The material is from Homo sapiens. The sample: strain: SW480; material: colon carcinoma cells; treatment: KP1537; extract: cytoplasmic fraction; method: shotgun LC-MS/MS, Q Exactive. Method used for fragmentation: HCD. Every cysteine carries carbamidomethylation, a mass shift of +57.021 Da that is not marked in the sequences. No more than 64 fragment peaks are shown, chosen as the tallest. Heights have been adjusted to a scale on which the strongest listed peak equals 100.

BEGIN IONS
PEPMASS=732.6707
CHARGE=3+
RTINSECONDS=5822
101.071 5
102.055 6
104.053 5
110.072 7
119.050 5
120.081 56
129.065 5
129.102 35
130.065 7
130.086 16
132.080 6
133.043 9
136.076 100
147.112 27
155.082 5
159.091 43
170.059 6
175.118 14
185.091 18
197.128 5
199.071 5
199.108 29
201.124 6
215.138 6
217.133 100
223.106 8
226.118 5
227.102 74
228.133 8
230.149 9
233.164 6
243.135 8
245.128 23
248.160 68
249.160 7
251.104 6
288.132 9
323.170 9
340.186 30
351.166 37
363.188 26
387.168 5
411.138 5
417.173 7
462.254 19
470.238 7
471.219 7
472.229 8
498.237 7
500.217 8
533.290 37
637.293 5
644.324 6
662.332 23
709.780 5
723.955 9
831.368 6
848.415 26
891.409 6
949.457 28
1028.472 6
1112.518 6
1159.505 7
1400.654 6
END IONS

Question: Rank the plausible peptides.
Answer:
1. (-17.03)-QAAPFPELCSYTWEAVDTK, 0.99

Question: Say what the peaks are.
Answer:
* 217.133 = int(PF-CO)
* 136.076 = imm(Y)
* 227.102 = int(PE)
* 248.160 = y2
* 120.081 = imm(F)
* 159.091 = imm(W)
* 533.290 = y5
* 351.166 = b4
* 129.102 = y1-H2O
* 340.186 = int(PEL)
* 199.108 = int(PE-CO)
* 949.457 = y8
* 147.112 = y1
* 848.415 = y7
* 363.188 = y3
* 245.128 = int(PF)
* 662.332 = y6
* 462.254 = y4
* 130.086 = y1-NH3
* 230.149 = y2-H2O
* 288.132 = int(TW)
* 133.043 = imm(C(cam))
* 323.170 = a4
* 500.217 = int(PELC)
* 243.135 = int(EL)
* 223.106 = int(SY-CO)
* 498.237 = b5
* 470.238 = a5
* 471.219 = int(PFPE)
* 417.173 = int(TWE)
* 102.055 = imm(E)
* 644.324 = y6-H2O
* 1112.518 = y9
* 251.104 = int(SY)
* 215.138 = int(EL-CO)
* 226.118 = a3
* 387.168 = int(WEA)
* 101.071 = imm(Q)
* 155.082 = a2